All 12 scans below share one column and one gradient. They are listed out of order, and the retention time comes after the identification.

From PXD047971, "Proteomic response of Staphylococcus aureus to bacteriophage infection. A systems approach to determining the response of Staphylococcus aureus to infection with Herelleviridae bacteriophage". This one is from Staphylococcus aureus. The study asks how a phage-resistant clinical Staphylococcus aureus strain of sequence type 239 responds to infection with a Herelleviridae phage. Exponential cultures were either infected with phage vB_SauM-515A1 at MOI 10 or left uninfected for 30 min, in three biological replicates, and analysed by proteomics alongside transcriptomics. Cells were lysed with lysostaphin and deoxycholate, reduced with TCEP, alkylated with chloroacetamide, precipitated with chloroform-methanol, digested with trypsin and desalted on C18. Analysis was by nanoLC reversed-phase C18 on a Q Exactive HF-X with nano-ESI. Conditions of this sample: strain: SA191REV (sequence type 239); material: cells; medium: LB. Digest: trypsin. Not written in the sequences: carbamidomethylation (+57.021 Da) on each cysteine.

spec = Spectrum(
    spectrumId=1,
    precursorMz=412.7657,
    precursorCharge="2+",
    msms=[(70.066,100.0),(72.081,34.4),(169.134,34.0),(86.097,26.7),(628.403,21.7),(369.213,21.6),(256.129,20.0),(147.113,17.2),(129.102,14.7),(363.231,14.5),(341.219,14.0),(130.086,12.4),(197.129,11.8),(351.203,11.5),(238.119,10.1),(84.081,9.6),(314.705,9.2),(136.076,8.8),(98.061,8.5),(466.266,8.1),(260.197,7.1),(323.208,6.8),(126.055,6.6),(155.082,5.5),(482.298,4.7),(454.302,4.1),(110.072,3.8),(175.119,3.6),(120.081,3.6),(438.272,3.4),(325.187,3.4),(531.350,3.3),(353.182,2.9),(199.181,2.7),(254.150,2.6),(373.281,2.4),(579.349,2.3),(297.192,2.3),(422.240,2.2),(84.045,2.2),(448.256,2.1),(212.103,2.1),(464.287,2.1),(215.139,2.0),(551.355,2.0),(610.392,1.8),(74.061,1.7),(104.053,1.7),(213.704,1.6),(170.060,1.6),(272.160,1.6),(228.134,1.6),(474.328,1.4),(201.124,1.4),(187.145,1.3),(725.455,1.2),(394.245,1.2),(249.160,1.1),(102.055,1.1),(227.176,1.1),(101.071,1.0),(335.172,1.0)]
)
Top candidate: VPPGTIIK
Probability correct: 0.90
Lower-ranked matches: VPPGTLIK (prob. 0.10)
Matched peaks under the best match: 70.07: imm P, 72.08: imm V, 74.06: imm T, 84.08: imm K-17, 86.10: imm L/I, 129.10: y(1)-18, 130.09: y(1)-17, 147.11: y(1), 155.08: int. PG, 169.13: a(2), 187.15: int. TI-28, 197.13: b(2), 199.18: int. II-28, 215.14: int. TI, 227.18: int. II, 238.12: int. PGT-18, 254.15: int. GTI-18, 256.13: int. PGT, 260.20: y(2), 272.16: int. GTI, 314.71: y(6)^2, 323.21: a(4), 351.20: b(4), 353.18: int. PPGT, 363.23: y(7)^2, 369.21: int. PGTI, 373.28: y(3), 466.27: int. PPGTI, 474.33: y(4), 482.30: int. PGTII, 531.35: y(5), 579.35: int. PPGTII, 610.39: y(6)-18, 628.40: y(6), 725.46: y(7)
RT: 50.0 min

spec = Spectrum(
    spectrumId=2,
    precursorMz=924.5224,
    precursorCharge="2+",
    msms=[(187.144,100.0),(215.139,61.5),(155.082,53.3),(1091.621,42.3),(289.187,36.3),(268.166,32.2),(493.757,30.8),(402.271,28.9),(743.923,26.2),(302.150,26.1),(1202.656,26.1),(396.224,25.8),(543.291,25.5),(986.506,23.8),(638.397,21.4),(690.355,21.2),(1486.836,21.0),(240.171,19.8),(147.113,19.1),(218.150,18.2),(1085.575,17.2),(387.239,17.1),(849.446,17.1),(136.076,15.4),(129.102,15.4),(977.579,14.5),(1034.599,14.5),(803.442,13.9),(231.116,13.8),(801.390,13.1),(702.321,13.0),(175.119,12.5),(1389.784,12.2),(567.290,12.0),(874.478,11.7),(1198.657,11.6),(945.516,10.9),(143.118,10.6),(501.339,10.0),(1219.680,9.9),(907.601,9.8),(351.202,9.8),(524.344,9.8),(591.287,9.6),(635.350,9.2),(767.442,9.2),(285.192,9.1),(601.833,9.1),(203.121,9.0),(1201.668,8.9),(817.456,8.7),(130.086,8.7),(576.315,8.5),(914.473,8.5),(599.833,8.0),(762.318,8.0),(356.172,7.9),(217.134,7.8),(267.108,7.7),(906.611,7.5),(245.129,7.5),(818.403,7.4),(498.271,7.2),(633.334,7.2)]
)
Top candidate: TIFPGIQGGPLEHVIAAK
Probability correct: 0.99
Matched peaks: 129.10: y(1)-18, 130.09: y(1)-17, 147.11: y(1), 155.08: int. PG, 187.14: a(2), 215.14: b(2), 217.13: int. FP-28, 218.15: y(2), 245.13: int. FP, 267.11: int. EH, 268.17: int. PGI, 289.19: y(3), 302.15: int. FPG, 396.22: int. PGIQ, 402.27: y(4), 498.27: b(5)-18, 501.34: y(5), 576.32: int. PLEHV, 601.83: y(12)-17^2, 638.40: y(6), 743.92: y(15)^2, 767.44: y(7), 817.46: y(16)^2, 977.58: y(9), 1034.60: y(10), 1091.62: y(11), 1201.67: y(12)-18, 1202.66: y(12)-17, 1219.68: y(12), 1389.78: y(14), 1486.84: y(15)
RT: 92.0 min

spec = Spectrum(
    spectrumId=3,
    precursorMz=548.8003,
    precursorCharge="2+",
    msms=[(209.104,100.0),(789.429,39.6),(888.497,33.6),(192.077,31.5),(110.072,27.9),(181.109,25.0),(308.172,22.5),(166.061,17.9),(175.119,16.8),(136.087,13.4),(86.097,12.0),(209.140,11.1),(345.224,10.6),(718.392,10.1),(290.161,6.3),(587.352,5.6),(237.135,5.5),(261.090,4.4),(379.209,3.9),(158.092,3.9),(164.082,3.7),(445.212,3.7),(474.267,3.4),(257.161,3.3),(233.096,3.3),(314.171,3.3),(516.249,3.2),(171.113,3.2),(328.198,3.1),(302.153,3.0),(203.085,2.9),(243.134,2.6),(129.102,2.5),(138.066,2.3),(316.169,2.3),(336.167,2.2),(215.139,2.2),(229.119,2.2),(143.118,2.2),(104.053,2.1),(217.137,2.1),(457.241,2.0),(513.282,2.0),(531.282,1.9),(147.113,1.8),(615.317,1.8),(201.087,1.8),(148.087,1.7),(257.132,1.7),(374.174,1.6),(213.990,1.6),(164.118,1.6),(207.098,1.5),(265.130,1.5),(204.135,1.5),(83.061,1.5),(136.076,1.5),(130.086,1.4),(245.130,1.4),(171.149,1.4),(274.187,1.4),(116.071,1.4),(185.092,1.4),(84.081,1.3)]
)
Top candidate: AHVAMIEAVR
Probability correct: 0.99
Matched peaks: 86.10: imm L/I, 104.05: imm M, 110.07: imm H, 143.12: int. VA-28, 158.09: y(1)-17, 171.11: int. VA, 175.12: y(1), 181.11: a(2), 201.09: int. EA, 203.09: int. AM, 209.10: b(2), 209.14: int. HV-28, 215.14: int. IE-28, 217.14: int. MI-28, 237.14: int. HV, 243.13: int. IE, 245.13: int. MI, 257.16: y(2)-17, 274.19: y(2), 290.16: b(3)-18, 302.15: int. VAM, 308.17: b(3), 314.17: int. IEA, 316.17: int. AMI, 328.20: y(3)-17, 345.22: y(3), 374.17: int. MIE, 379.21: b(4), 445.21: int. AMIE, 457.24: y(4)-17, 474.27: y(4), 513.28: y(9)^2, 587.35: y(5), 718.39: y(6), 789.43: y(7), 888.50: y(8)
RT: 52.0 min

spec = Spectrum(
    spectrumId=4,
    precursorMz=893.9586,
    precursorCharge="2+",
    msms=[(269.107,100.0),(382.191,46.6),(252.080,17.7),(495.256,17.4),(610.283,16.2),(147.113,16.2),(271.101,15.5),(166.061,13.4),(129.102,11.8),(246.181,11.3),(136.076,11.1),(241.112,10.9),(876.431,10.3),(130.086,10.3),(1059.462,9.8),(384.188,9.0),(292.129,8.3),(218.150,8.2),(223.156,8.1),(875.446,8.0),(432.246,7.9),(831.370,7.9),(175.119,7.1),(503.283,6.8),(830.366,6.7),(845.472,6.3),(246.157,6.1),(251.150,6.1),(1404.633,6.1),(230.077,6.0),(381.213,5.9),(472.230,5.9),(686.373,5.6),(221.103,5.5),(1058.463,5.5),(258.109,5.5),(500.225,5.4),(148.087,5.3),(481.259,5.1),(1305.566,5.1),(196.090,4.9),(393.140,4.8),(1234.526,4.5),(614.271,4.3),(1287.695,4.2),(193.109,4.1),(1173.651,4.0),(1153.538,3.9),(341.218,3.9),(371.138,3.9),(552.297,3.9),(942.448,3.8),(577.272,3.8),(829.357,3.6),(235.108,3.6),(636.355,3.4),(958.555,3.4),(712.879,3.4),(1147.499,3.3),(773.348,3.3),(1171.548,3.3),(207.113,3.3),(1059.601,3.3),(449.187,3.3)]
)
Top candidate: AYGAHNNTLGATLAGEVK
Probability correct: 0.99
Matched peaks: 129.10: y(1)-18, 130.09: y(1)-17, 136.08: imm Y, 147.11: y(1), 207.11: a(2), 235.11: b(2), 246.18: y(2), 258.11: int. AGE, 292.13: b(3), 432.25: y(4), 472.23: a(5), 500.23: b(5), 503.28: y(5), 577.27: b(12)-18^2, 614.27: b(6), 712.88: y(14)^2, 829.36: b(8), 845.47: y(9), 942.45: b(9), 958.56: y(10), 1059.60: y(11), 1153.54: b(12)-18, 1171.55: b(12), 1173.65: y(12), 1287.70: y(13)
RT: 62.0 min

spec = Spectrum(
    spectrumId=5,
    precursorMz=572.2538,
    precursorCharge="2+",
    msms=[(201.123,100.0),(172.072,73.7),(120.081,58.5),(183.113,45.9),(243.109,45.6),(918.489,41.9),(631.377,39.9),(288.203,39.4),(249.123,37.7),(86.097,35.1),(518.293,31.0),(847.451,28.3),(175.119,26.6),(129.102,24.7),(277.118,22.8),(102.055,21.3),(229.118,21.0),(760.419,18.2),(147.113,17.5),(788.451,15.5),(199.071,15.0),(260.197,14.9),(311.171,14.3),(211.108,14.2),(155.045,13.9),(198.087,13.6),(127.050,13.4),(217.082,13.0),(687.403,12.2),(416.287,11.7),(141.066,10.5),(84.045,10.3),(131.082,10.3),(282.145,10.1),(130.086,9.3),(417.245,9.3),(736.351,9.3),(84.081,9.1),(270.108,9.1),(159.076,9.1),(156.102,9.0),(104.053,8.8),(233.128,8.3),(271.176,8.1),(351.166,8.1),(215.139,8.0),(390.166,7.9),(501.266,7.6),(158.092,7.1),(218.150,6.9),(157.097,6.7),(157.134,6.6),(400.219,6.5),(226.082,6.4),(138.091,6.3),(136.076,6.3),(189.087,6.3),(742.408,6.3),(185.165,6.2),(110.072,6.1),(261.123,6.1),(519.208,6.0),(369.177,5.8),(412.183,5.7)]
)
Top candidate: FEMPYEEAK
Probability correct: 0.99
Matched peaks: 84.05: imm E-18, 84.08: imm K-17, 102.06: imm E, 104.05: imm M, 120.08: imm F, 129.10: y(1)-18, 130.09: y(1)-17, 136.08: imm Y, 147.11: y(1), 201.12: y(2)-17, 218.15: y(2), 249.12: a(2), 277.12: b(2), 390.17: int. PYE, 519.21: int. PYEE, 736.35: y(6)
RT: 65.7 min

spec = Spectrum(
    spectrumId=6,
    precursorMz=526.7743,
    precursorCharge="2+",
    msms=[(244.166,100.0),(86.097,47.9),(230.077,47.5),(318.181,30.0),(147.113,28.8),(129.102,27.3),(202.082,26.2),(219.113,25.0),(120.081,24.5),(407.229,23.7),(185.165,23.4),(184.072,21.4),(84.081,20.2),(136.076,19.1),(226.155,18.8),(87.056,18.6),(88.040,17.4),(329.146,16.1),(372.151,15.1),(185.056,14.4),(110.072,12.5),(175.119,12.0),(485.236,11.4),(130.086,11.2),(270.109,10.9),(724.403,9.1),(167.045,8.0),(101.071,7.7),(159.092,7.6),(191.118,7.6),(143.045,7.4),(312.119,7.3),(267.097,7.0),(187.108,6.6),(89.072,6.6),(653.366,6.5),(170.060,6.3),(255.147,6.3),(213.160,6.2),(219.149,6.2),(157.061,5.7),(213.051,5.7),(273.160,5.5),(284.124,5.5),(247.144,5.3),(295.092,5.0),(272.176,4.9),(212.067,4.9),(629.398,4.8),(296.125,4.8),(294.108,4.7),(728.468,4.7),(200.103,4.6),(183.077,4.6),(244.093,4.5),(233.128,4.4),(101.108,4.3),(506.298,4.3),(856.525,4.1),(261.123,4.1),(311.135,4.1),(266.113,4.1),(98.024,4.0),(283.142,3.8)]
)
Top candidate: NDVAFVYPK
Probability correct: 0.99
Matched peaks: 84.08: imm K-17, 87.06: a(1), 88.04: imm D, 101.11: imm K, 120.08: imm F, 129.10: y(1)-18, 130.09: y(1)-17, 136.08: imm Y, 147.11: y(1), 191.12: int. AF-28, 202.08: a(2), 212.07: b(2)-18, 213.05: b(2)-17, 219.11: int. AF, 219.15: int. FV-28, 226.16: y(2)-18, 230.08: b(2), 233.13: int. YP-28, 244.17: y(2), 247.14: int. FV, 261.12: int. YP, 311.14: b(3)-18, 312.12: b(3)-17, 318.18: int. VAF, 329.15: b(3), 407.23: y(3), 506.30: y(4), 653.37: y(5), 724.40: y(6)
RT: 64.7 min

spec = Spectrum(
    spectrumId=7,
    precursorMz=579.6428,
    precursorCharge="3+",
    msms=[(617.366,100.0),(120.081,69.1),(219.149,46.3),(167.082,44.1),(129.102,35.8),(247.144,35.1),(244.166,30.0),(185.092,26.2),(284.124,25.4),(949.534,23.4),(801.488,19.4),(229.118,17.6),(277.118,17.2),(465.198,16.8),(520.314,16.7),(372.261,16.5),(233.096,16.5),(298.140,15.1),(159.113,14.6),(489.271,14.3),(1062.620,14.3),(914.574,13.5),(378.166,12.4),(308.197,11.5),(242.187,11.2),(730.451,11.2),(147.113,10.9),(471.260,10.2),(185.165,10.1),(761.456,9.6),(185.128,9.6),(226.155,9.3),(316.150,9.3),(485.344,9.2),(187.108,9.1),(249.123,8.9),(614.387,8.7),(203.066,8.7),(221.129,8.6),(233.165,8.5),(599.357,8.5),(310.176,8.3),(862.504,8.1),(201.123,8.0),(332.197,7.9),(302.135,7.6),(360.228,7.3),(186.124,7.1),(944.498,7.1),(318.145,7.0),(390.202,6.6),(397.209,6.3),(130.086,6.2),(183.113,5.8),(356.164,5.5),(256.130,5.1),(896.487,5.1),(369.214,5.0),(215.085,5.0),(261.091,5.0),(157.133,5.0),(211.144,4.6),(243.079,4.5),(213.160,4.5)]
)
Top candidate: EMLDSVLSTFEIKPK
Probability correct: 0.99
Matched peaks: 120.08: imm F, 129.10: y(1)-18, 130.09: y(1)-17, 147.11: y(1), 226.16: y(2)-18, 233.10: a(2), 243.08: b(2)-18, 244.17: y(2), 261.09: b(2), 284.12: int. DSV-18, 298.14: int. LDS-18, 302.14: int. DSV, 316.15: int. LDS, 356.16: b(3)-18, 372.26: y(3), 378.17: int. TFE, 390.20: int. FEI, 465.20: int. STFE, 485.34: y(4), 614.39: y(5), 761.46: y(6), 862.50: y(7), 949.53: y(8), 1062.62: y(9)
RT: 100.6 min

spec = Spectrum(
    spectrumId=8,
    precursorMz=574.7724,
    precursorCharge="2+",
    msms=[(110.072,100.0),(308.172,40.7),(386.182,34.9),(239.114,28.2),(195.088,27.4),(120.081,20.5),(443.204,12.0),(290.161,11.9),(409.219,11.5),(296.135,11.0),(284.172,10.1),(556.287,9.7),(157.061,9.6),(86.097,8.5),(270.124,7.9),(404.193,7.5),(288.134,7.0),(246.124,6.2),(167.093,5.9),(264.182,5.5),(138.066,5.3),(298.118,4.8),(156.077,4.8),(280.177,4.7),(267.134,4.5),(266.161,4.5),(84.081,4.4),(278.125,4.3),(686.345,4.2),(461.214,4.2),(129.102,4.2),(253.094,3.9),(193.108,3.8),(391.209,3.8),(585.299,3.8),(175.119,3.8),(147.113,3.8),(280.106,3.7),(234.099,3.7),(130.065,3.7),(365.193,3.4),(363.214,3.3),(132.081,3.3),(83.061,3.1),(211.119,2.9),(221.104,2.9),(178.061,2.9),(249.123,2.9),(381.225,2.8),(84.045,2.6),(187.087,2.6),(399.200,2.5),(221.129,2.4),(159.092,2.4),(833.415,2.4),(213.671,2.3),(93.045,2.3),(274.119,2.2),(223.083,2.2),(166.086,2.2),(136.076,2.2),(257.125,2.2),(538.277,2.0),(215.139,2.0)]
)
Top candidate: EWFTSVDHK
Probability correct: 0.99
Matched peaks: 84.05: imm E-18, 84.08: imm K-17, 110.07: imm H, 120.08: imm F, 129.10: y(1)-18, 147.11: y(1), 159.09: imm W, 266.16: y(2)-18, 284.17: y(2), 288.13: a(2), 298.12: b(2)-18, 399.20: y(3), 585.30: y(5), 686.35: y(6), 833.42: y(7)
RT: 58.8 min

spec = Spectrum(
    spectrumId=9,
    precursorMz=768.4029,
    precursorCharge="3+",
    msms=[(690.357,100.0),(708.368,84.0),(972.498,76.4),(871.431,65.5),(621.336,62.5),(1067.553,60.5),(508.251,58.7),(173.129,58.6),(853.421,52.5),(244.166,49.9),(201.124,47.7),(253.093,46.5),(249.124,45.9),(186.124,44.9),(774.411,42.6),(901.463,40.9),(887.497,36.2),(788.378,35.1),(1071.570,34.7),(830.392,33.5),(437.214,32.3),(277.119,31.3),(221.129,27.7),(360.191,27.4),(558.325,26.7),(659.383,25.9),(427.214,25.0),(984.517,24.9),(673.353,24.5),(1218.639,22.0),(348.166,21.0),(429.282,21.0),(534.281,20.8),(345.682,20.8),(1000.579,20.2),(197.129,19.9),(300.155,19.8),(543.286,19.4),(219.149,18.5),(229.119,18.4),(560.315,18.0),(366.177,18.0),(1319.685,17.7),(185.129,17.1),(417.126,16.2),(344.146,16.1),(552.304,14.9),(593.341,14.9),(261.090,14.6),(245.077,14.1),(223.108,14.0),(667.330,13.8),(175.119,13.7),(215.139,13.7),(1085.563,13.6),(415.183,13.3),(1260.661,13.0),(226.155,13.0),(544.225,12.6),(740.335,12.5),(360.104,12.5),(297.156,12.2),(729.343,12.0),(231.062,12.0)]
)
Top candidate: HDLAALSYLTFVALDDEGKPK
Probability correct: 0.99
Matched peaks: 173.13: int. LS-28, 185.13: int. LA, 186.12: int. GK, 197.13: int. LT-18, 201.12: int. LS, 215.14: int. LT, 221.13: int. TF-28, 226.16: y(2)-18, 229.12: int. DL, 231.06: int. DD, 244.17: y(2), 245.08: int. DE, 249.12: int. TF, 253.09: b(2), 300.16: int. DLA, 344.15: int. LDD, 345.68: b(7)-18^2, 348.17: b(3)-18, 360.10: int. DDE, 366.18: b(3), 415.18: int. ALDD, 417.13: int. DDEG, 427.21: b(8)-18^2, 429.28: y(4), 437.21: b(4), 508.25: b(5), 534.28: b(10)-18^2, 543.29: b(10)^2, 558.33: y(5), 593.34: a(6), 621.34: b(6), 673.35: y(6), 690.36: b(7)-18, 708.37: b(7), 788.38: y(7), 853.42: b(8)-18, 871.43: b(8), 901.46: y(8), 972.50: y(9), 984.52: b(9), 1067.55: b(10)-18, 1071.57: y(10), 1085.56: b(10), 1218.64: y(11), 1319.69: y(12)
Probable second peptide in the scan: FEMELIDVSQLGR (2+), giving 175.12: y(1), 277.12: b(2), 560.32: y(5), 659.38: y(6), 774.41: y(7), 887.50: y(8), 1000.58: y(9), 1260.66: y(11)
RT: 103.7 min

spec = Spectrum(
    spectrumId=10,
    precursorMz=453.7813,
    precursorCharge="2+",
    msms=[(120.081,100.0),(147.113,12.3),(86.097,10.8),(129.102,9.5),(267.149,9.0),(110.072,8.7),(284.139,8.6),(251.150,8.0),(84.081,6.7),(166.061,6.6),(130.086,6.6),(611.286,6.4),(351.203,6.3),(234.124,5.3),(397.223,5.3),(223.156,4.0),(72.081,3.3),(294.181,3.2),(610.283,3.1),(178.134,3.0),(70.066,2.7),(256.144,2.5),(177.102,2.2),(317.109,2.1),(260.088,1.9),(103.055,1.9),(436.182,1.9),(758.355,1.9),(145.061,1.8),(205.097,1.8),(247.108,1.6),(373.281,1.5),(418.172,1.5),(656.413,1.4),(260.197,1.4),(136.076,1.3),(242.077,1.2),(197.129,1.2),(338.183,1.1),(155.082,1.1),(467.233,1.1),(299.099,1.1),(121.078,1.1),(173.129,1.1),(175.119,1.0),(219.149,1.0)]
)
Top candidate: LHPWLLK
Probability correct: 0.95
Matched peaks: 70.07: imm P, 84.08: imm K-17, 86.10: imm L/I, 110.07: imm H, 129.10: y(1)-18, 130.09: y(1)-17, 147.11: y(1), 223.16: a(2), 251.15: b(2), 260.20: y(2), 373.28: y(3), 397.22: int. PWL, 656.41: y(5)
RT: 67.4 min

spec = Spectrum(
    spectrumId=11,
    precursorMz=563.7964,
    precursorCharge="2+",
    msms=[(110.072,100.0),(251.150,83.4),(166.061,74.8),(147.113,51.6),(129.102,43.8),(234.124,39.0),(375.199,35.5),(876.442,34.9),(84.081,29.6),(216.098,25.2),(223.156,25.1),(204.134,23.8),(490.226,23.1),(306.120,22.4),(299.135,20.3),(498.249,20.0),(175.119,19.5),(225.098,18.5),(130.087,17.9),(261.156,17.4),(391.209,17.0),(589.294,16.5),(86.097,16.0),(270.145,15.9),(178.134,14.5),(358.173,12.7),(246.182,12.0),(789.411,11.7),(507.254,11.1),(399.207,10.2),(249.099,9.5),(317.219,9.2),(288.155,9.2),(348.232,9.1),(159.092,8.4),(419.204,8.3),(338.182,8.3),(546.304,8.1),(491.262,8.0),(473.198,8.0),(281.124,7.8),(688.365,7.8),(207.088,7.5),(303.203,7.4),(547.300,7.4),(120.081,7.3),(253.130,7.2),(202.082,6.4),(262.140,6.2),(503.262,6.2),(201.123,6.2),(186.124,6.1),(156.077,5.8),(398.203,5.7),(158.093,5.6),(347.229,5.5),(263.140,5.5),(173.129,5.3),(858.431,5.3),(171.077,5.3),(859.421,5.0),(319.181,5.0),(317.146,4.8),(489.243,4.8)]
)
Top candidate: IHSTVVDNGGK
Probability correct: 0.99
Matched peaks: 84.08: imm K-17, 86.10: imm L/I, 110.07: imm H, 129.10: y(1)-18, 130.09: y(1)-17, 147.11: y(1), 173.13: int. TV-28, 186.12: y(2)-18, 201.12: int. TV, 204.13: y(2), 207.09: int. HS-18, 223.16: a(2), 225.10: int. HS, 251.15: b(2), 261.16: y(3), 270.15: int. STV-18, 288.16: int. STV, 338.18: b(3), 358.17: y(4)-17, 375.20: y(4), 473.20: y(5)-17, 490.23: y(5), 498.25: y(10)-18^2, 507.25: y(10)^2, 589.29: y(6), 688.37: y(7), 789.41: y(8), 858.43: y(9)-18, 859.42: y(9)-17, 876.44: y(9)
RT: 33.2 min

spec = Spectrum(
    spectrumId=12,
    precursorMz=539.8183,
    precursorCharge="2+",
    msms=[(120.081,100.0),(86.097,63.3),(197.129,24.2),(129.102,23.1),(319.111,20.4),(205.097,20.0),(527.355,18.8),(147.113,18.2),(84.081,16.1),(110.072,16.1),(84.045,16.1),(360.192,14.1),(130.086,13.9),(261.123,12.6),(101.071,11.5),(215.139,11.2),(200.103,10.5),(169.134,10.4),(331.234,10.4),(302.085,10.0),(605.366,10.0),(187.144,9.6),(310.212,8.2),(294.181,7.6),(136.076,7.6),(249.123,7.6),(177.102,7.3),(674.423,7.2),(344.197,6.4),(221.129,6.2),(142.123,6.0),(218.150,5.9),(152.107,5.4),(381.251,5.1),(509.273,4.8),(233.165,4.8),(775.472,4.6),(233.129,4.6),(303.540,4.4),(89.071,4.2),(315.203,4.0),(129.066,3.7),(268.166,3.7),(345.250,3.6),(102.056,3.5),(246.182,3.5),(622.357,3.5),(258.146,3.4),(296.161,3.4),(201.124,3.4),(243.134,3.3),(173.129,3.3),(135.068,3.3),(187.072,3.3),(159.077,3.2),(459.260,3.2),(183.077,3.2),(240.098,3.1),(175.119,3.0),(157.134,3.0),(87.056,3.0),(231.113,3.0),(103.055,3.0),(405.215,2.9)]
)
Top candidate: FGVTFPVLAK
Probability correct: 0.99
Matched peaks: 84.08: imm K-17, 86.10: imm L/I, 120.08: imm F, 129.10: y(1)-18, 130.09: y(1)-17, 147.11: y(1), 169.13: int. PV-28, 177.10: a(2), 197.13: int. PV, 201.12: y(2)-17, 205.10: b(2), 218.15: y(2), 221.13: int. TF-28, 231.11: int. TF-18, 249.12: int. TF, 258.15: int. GVT, 310.21: int. PVL, 331.23: y(3), 344.20: int. FPV, 381.25: int. PVLA, 405.22: b(4), 527.36: y(5), 674.42: y(6), 775.47: y(7)
RT: 92.9 min